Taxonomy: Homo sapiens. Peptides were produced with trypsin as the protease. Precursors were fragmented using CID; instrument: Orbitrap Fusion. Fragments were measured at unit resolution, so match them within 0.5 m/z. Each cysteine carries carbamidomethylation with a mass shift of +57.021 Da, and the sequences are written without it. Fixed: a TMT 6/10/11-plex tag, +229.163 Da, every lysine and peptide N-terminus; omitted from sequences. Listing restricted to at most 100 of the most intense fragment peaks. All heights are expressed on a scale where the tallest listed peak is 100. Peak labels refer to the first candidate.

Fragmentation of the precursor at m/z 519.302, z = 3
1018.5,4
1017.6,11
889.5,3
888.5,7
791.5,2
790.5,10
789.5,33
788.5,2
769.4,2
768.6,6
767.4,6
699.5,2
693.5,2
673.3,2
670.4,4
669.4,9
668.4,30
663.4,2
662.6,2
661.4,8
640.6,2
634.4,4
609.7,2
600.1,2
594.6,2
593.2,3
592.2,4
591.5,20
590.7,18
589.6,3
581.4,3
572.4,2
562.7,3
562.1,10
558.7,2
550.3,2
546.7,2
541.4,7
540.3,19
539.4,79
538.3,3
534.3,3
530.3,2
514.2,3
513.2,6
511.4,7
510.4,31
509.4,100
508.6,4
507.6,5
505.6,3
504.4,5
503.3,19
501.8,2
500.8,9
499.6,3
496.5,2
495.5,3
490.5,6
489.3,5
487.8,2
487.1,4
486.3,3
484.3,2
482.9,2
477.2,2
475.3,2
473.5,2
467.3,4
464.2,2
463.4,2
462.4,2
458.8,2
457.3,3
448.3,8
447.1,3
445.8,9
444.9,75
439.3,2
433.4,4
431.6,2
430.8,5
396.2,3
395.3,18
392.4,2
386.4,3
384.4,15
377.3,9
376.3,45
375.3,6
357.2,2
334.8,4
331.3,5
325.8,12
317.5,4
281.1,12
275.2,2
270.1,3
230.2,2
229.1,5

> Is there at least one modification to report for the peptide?
None.

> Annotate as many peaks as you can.
ion	m/z
y(1) +K	376.3
y(2) +Y	539.4
y(3) +E	668.4
y(4) +V	767.4
y(4)++	384.4
y(5)++ +Q	448.3
b(2) +VQ	457.3
b(4) +GF	661.4
b(5) +Q	789.5
b(5)++	395.3
b(6) +V	888.5
b(6)++	444.9
b(7) +E	1017.6
b(7)++	509.4
b(8)++ +Y	590.7
y(1) isotope	377.3
y(2) isotope	540.3
b(4) isotope	662.6
y(3) isotope	669.4
b(5) isotope	790.5
b(6) isotope	889.5
b(7) isotope	1018.5

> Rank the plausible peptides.
* VQGFQVEYK, probability 0.99

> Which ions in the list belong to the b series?
b2, b4, b5, b6, b7 and b8.

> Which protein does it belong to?
Double-stranded RNA-binding protein Staufen homolog 1 (STAU1, O95793), residues 499 to 507.